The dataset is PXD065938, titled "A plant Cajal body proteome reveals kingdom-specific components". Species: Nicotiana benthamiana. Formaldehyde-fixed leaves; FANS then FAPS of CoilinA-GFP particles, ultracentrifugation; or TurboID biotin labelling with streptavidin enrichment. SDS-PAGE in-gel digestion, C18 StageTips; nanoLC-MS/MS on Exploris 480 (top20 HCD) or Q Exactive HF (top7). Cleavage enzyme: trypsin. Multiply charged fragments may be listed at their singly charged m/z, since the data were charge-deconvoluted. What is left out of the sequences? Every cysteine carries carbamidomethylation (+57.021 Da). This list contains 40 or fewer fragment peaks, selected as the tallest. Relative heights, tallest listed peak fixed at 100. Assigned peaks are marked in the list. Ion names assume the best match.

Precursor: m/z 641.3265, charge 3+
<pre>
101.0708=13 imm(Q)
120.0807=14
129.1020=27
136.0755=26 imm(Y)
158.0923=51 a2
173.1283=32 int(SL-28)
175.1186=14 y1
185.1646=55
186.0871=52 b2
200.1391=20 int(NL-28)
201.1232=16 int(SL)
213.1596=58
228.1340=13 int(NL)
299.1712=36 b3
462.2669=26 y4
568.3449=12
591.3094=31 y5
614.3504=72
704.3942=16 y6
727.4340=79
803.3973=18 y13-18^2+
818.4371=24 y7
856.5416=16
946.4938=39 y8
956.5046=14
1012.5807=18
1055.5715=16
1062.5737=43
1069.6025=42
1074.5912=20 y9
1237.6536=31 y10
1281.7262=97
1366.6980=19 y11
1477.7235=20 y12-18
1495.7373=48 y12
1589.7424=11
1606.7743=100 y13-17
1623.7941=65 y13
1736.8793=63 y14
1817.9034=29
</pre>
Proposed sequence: NAIQEEYKQNLESLSR, probability 0.99
Monoisotopic mass: 1920.9541 Da
Precursor error: +1.8 ppm
Explained intensity: 57%
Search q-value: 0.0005
From protein: Protein CROWDED NUCLEI 4 (LOC107815585, A0A1S4C6D3)
Residues: 572-587
Neutral mass: 1920.958 Da